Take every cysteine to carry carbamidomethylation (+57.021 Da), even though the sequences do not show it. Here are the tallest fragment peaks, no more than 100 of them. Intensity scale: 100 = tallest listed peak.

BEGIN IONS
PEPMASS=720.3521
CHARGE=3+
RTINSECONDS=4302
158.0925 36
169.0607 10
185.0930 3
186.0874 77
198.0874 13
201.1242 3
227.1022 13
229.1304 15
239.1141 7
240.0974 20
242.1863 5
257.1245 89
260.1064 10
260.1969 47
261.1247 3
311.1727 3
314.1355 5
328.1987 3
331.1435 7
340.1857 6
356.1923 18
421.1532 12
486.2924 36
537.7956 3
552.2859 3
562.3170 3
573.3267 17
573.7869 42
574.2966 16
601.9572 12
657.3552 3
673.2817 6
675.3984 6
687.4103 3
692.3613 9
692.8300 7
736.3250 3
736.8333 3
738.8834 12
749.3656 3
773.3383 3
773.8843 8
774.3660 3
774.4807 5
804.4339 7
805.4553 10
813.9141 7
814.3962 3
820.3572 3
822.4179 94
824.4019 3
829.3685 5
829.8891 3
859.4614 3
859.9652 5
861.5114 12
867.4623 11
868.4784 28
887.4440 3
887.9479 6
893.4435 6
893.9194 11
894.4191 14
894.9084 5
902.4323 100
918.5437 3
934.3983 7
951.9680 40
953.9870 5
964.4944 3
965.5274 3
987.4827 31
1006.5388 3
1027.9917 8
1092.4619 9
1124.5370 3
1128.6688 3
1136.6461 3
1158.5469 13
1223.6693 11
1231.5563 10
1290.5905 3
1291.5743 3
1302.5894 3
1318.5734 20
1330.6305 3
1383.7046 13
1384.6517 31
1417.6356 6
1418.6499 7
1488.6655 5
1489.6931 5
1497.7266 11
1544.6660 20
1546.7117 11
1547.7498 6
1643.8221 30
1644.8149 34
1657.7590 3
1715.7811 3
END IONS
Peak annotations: y2 +LK at 260.1969 | y4 +PE at 486.2924 | y5 +S at 573.3267 | y7 +FF at 867.4623 | y9 +LR at 1136.6461 | y10 +S at 1223.6693 | y11 +C at 1383.7046 | y11++ at 692.3613 | y12++ +Y at 773.8843 | y13 +P at 1643.8221 | y13++ at 822.4179 | y14++ +C at 902.4323 | y15++ +V at 951.9680 | y16++ +A at 987.4827 | b2 +NA at 186.0874 | b3 +A at 257.1245 | b4 +V at 356.1923 | y2-H2O at 242.1863 | y8-NH3 at 1006.5388 | y14-NH3++ at 893.9194 | b2-NH3 at 169.0607 | b3-H2O at 239.1141 | b3-NH3 at 240.0974 | a2 at 158.0925 | a3 at 229.1304 | a4 at 328.1987 | int SP at 185.0930 | int SL at 201.1242 | int PE at 227.1022 | int VC at 260.1064 | int PY at 261.1247 | int SPE at 314.1355 | int AVC at 331.1435 | int PEL at 340.1857 | int CPY at 421.1532 | y14-NH3++ iso1 at 894.4191 | y13 iso1 at 1644.8149
Possible sequences:
1) NAAVCPYCSLRFFSPELK | 99%
Precursor mass error: +0.2 ppm
Bond coverage: 12 of 17
Protein match: Zinc finger and BTB domain-containing protein 21 (ZBTB21, Q9ULJ3)
Protein positions: 746-763
Organism: Homo sapiens

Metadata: The sample is from Homo sapiens. Sample conditions: strain: U2OS; treatment: hydroxyurea; time: 24 h; extract: His10-SUMO-2 conjugate purification (denaturing). Digestion of the proteins employed trypsin. Spectra were acquired by HCD fragmentation.